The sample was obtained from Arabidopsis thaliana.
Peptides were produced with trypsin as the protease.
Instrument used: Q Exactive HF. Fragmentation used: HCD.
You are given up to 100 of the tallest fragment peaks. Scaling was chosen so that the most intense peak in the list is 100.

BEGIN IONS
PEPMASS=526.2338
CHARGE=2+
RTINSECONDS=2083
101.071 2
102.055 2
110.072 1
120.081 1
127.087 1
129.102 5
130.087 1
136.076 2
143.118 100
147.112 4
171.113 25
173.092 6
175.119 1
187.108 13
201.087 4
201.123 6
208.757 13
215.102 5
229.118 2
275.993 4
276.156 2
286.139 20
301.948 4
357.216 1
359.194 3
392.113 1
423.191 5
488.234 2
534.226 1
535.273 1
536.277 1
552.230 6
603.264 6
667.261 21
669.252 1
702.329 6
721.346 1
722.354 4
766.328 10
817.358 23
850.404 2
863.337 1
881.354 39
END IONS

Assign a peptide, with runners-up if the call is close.
GIDVDEM[+15.9949]EK [firm, 99%]

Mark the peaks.
  102.055 immonium E
  129.102 y1-H2O
  130.087 y1-NH3
  143.118 a2
  147.112 y1
  171.113 b2
  187.108 int(DV-CO)
  201.123 int(ID-CO)
  215.102 int(DV)
  229.118 int(ID)
  276.156 y2
  286.139 b3
  359.194 y3-CH4SO
  392.113 int(DEM[+15.9949])
  423.191 y3
  488.234 y4-CH4SO
  534.226 y4-H2O
  552.230 y4
  603.264 y5-CH4SO
  667.261 y5
  702.329 y6-CH4SO
  766.328 y6
  817.358 y7-CH4SO
  863.337 y7-H2O
  881.354 y7

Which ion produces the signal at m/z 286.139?
m/z: 286.139 | Ion: b3 | Description: the first 3 residues (GID), charge 1+